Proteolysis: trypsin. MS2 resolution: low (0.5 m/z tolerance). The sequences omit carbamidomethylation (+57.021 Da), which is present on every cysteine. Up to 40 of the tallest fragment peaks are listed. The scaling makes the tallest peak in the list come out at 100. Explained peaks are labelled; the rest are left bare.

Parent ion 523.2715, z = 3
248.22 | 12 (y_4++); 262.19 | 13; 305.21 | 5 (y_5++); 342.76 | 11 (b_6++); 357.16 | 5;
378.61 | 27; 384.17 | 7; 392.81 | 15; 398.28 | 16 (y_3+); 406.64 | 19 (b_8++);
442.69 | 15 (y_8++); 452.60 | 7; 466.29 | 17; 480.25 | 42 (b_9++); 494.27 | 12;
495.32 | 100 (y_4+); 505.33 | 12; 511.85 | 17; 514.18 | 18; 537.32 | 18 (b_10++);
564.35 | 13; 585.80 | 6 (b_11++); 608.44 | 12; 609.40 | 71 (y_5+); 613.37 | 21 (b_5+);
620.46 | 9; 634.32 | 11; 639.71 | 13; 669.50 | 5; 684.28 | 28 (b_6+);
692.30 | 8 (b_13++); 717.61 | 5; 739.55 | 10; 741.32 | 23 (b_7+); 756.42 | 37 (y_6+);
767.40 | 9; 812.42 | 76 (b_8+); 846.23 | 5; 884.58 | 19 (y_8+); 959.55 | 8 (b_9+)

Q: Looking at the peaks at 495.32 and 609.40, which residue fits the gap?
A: The gap is 114.08, which matches asparagine (N), residue mass 114.04.

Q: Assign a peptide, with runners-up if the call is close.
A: THFNIAGAFNPNVR[Label:13C(6)15N(4)]
Certainty: 0.99

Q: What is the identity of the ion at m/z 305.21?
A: That peak, m/z 305.21, is y_5++: the last 5 residues (NPNVR), charge 2+.

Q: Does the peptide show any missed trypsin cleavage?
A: The peptide contains none.